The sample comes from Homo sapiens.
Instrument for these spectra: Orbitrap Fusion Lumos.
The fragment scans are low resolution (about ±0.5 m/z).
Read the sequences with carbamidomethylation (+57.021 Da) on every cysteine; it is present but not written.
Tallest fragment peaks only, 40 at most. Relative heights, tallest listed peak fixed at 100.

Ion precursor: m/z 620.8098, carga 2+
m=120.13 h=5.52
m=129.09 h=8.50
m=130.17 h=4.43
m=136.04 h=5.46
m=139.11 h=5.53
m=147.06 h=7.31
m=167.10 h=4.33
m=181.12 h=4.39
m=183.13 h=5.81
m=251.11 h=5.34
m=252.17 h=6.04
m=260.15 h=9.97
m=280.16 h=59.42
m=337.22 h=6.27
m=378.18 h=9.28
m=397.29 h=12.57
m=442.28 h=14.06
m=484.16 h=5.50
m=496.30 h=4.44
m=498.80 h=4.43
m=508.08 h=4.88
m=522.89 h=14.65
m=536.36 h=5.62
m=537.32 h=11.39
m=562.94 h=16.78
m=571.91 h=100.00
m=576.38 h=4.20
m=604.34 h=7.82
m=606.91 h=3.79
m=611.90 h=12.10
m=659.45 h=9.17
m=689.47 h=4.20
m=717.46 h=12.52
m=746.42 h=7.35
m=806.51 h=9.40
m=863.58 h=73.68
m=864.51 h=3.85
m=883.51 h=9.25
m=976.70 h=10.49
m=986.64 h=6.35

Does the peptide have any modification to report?
Yes, it has phosphorylation on S1.

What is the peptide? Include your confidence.
S[Phospho]PLGFYVHLK (prob. 0.99)

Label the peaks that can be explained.
120.13 is imm. F | 129.09 is y1-H2O | 136.04 is imm. Y | 147.06 is y1 | 167.10 is b2-H3PO4 | 260.15 is y2 | 280.16 is b3-H3PO4 | 337.22 is b4-H3PO4 | 378.18 is b3 | 397.29 is y3 | 442.28 is b8-H3PO4++ | 484.16 is b5-H3PO4 | 496.30 is y4 | 498.80 is b9-H3PO4++ | 537.32 is y9++ | 571.91 is precursor-H3PO4++ | 611.90 is precursor-H2O++ | 659.45 is y5 | 746.42 is b7-H3PO4 | 806.51 is y6 | 863.58 is y7 | 864.51 is y7 M+1 | 883.51 is b8-H3PO4 | 976.70 is y8